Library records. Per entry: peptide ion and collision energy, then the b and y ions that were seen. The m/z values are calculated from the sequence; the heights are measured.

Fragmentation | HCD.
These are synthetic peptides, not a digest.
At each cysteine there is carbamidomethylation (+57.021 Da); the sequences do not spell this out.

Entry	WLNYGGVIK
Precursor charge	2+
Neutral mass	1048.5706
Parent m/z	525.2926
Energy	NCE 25
| Ion m/z | int | assignment |
| --- | --- | --- |
| 147.1128 | 60 | y1 |
| 260.1969 | 30 | y2 |
| 300.1707 | 240 | b2 |
| 414.2136 | 50 | b3 |
| 416.2867 | 10 | y4 |
| 473.3082 | 90 | y5 |
| 636.3715 | 170 | y6 |
| 750.4145 | 999 | y7 |
| 863.4985 | 300 | y8 |
| 903.4723 | 10 | b8 |
$$$$

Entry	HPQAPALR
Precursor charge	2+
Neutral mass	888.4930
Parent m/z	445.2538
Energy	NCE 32
| Ion m/z | int | assignment |
| --- | --- | --- |
| 175.1190 | 170 | y1 |
| 228.6501 | 20 | y4++ |
| 235.1190 | 350 | b2 |
| 363.1775 | 10 | b3 |
| 376.7243 | 480 | y7++ |
| 434.2146 | 20 | b4 |
| 456.2929 | 310 | y4 |
| 527.3300 | 619 | y5 |
| 602.3045 | 20 | b6 |
| 655.3886 | 450 | y6 |
| 715.3886 | 20 | b7 |
| 752.4413 | 999 | y7 |
$$$$

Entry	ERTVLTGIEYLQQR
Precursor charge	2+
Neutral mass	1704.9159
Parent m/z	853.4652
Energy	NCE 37
| Ion m/z | int | assignment |
| --- | --- | --- |
| 175.1190 | 932 | y1 |
| 286.1510 | 799 | b2 |
| 303.1775 | 200 | y2 |
| 387.1987 | 133 | b3 |
| 431.2361 | 200 | y3 |
| 486.2671 | 133 | b4 |
| 544.3202 | 200 | y4 |
| 599.3511 | 133 | b5 |
| 700.3988 | 67 | b6 |
| 707.3835 | 666 | y5 |
| 757.4203 | 333 | b7 |
| 788.9439 | 866 | y13++ |
| 836.4261 | 466 | y6 |
| 870.5043 | 333 | b8 |
| 949.5101 | 133 | y7 |
| 999.5469 | 999 | b9 |
| 1006.5316 | 799 | y8 |
| 1107.5793 | 999 | y9 |
| 1162.6102 | 400 | b10 |
| 1220.6633 | 733 | y10 |
| 1275.6943 | 266 | b11 |
| 1319.7318 | 333 | y11 |
| 1403.7529 | 200 | b12 |
| 1420.7794 | 533 | y12 |
| 1531.8115 | 133 | b13 |
$$$$

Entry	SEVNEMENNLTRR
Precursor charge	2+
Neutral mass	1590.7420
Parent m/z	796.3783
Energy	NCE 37
| Ion m/z | int | assignment |
| --- | --- | --- |
| 175.1190 | 589 | y1 |
| 217.0819 | 999 | b2 |
| 316.1503 | 180 | b3 |
| 331.2201 | 20 | y2 |
| 387.2225 | 240 | y6++ |
| 430.1932 | 110 | b4 |
| 432.2677 | 30 | y3 |
| 451.7438 | 60 | y7++ |
| 517.2640 | 370 | y8++ |
| 545.3518 | 30 | y4 |
| 559.2358 | 150 | b5 |
| 581.7853 | 60 | y9++ |
| 638.8068 | 140 | y10++ |
| 659.3947 | 30 | y5 |
| 688.3410 | 509 | y11++ |
| 752.8622 | 20 | y12++ |
| 773.4377 | 110 | y6 |
| 902.4802 | 30 | y7 |
| 1033.5208 | 30 | y8 |
| 1276.6062 | 30 | y10 |
| 1417.6376 | 80 | b12 |
$$$$

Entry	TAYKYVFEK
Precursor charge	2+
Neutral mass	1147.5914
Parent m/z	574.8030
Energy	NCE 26
| Ion m/z | int | assignment |
| --- | --- | --- |
| 147.1128 | 360 | y1 |
| 173.0921 | 350 | b2 |
| 276.1554 | 130 | y2 |
| 336.1554 | 140 | b3 |
| 407.2289 | 50 | y6++ |
| 423.2238 | 170 | y3 |
| 464.2504 | 50 | b4 |
| 488.7606 | 999 | y7++ |
| 501.7502 | 30 | b8++ |
| 522.2922 | 100 | y4 |
| 524.2791 | 300 | y8++ |
| 627.3137 | 80 | b5 |
| 685.3555 | 559 | y5 |
| 726.3821 | 130 | b6 |
| 813.4505 | 410 | y6 |
| 873.4505 | 120 | b7 |
| 976.5139 | 629 | y7 |
| 1002.4931 | 250 | b8 |
| 1047.5509 | 30 | y8 |
$$$$